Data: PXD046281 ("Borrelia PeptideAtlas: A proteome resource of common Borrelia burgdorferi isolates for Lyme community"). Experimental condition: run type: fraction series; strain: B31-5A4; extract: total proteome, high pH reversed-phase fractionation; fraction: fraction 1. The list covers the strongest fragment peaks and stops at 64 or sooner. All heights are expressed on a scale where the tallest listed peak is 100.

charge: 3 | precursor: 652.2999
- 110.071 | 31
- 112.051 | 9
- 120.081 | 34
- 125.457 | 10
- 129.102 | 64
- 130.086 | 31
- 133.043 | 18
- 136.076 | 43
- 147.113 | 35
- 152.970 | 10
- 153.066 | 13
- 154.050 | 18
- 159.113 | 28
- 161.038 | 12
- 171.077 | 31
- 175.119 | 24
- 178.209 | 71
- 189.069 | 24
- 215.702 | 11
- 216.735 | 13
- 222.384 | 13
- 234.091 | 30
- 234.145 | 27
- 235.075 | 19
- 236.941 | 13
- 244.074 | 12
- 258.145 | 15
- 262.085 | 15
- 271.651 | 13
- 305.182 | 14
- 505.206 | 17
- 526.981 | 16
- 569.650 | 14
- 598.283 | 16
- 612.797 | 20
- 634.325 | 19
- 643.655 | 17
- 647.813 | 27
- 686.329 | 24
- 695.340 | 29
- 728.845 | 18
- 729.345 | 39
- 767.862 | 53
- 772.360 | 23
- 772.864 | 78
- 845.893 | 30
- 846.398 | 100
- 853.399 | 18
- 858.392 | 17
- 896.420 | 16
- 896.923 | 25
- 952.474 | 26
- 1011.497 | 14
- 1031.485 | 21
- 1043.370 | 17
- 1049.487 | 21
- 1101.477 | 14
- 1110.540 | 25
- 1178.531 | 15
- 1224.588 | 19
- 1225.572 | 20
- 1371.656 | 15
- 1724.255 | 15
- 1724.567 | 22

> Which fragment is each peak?
y1 +K: 147.113
y2 +S: 234.145
y3 +A: 305.182
y6 +FNE: 695.340
y8 +EK: 952.474
y10 +SA: 1110.540
y11 +N: 1224.588
y11^2: 612.797
y12 +F: 1371.656
y12^2: 686.329
y13^2 +Y: 767.862
y1-H2O: 129.102
y1-NH3: 130.086
a2: 159.113
imm(F): 120.081
imm(Y): 136.076
y11 isotope: 1225.572

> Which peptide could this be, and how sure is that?
VSSM(ox)YFNSAEKFNEASK
P(correct): 0.99

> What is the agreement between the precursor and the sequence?
Compared with the calculated m/z (652.2999), the error amounts to 0.0 ppm.

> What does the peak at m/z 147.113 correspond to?
m/z 147.113 is assigned as y1, that is, the last residue (K), charge 1+.

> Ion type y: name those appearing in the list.
y1, y2, y3, y6, y8, y10, y11, y12 and y13.